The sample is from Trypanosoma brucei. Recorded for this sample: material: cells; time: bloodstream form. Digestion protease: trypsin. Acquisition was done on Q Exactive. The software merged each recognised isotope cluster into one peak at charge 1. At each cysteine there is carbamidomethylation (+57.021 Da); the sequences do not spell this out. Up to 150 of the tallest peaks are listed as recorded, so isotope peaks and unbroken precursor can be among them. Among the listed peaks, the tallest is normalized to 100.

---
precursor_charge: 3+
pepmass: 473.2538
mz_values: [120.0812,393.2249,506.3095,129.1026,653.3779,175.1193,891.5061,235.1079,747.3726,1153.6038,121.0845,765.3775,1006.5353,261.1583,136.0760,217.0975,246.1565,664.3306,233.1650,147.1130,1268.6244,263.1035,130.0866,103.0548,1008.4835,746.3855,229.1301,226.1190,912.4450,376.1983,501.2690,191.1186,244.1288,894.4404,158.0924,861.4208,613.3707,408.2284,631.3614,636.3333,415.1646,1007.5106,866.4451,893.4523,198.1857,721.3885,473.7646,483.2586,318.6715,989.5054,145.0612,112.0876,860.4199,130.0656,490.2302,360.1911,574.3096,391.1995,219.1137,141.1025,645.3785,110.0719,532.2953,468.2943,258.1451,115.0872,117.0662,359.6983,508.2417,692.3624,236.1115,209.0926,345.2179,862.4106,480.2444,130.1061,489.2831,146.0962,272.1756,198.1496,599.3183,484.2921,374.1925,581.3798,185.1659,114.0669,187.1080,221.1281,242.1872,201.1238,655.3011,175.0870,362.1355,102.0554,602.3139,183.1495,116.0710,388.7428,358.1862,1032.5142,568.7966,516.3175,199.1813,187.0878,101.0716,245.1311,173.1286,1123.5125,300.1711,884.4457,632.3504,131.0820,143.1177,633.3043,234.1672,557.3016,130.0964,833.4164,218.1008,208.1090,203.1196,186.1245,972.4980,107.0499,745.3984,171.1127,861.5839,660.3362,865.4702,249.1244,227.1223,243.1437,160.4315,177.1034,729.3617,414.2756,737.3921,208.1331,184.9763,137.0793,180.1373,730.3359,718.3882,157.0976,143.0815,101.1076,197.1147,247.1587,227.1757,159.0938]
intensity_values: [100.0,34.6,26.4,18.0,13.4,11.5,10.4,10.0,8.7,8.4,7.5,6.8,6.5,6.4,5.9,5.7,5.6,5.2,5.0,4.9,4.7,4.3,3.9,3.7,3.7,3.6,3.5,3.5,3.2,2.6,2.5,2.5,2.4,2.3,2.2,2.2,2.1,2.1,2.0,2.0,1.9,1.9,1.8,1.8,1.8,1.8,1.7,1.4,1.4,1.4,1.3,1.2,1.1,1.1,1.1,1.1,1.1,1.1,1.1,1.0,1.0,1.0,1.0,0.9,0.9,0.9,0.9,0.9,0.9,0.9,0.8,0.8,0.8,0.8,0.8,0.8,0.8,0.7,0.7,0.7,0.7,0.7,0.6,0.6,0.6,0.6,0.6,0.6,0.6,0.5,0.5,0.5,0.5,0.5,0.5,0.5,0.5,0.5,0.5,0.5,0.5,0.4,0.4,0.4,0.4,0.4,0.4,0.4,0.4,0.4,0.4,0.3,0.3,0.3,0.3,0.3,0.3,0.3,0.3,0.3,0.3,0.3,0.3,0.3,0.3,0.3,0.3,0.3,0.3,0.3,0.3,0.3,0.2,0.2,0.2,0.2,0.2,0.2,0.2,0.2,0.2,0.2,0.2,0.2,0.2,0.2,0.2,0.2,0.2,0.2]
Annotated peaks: 175.1193 y1+ | 246.1565 y2+ | 393.2249 y3+ | 197.1147 y3++ | 506.3095 y4+ | 653.3779 y5+ | 1032.5142 y8+ | 145.0612 b2+ | 258.1451 b3+ | 501.2690 b5+ | 664.3306 b6+ | 765.3775 b7+ | 912.4450 b8+ | 158.0924 y1-NH3+ | 229.1301 y2-NH3+ | 376.1983 y3-NH3+ | 489.2831 y4-NH3+ | 737.3921 y6-NH3+ | 483.2586 b5-H2O+ | 747.3726 b7-H2O+ | 894.4404 b8-H2O+ | 117.0662 a2+ | 636.3333 a6+ | 143.1177 int(GL-CO) | 171.1127 int(GL) | 191.1186 int(FA-CO) | 219.1137 int(FA) | 221.1281 int(TF-CO) | 233.1650 int(FL-CO) | 242.1872 int(LK) | 244.1288 int(KD) | 249.1244 int(TF) | 261.1583 int(FL) | 408.2284 int(FLF) | 508.2417 int(KDYT) | 101.1076 imm(K) | 112.0876 imm(R-NH3) | 120.0812 imm(F) | 136.0760 imm(Y) | 121.0845 imm(F) iso1 | 137.0793 imm(Y) iso1 | 159.0938 y1-NH3+ iso1 | 234.1672 int(FL-CO) iso1 | 245.1311 int(KD) iso1 | 247.1587 y2+ iso1
Peptide matches:
1. SGLKDYTFLFAR - 99%
Elemental formula: C67H100N16O18
Monoisotopic mass: 1416.7402 Da
Mass error: -0.4 ppm
Intensity explained: 64%
Bonds covered: 10 of 11
From protein: Uncharacterized protein (Tb11.01.2550, Q383K1)
Residues: 155-166
Neutral mass: 1416.740 Da
Stretches of unproven order: S1-G2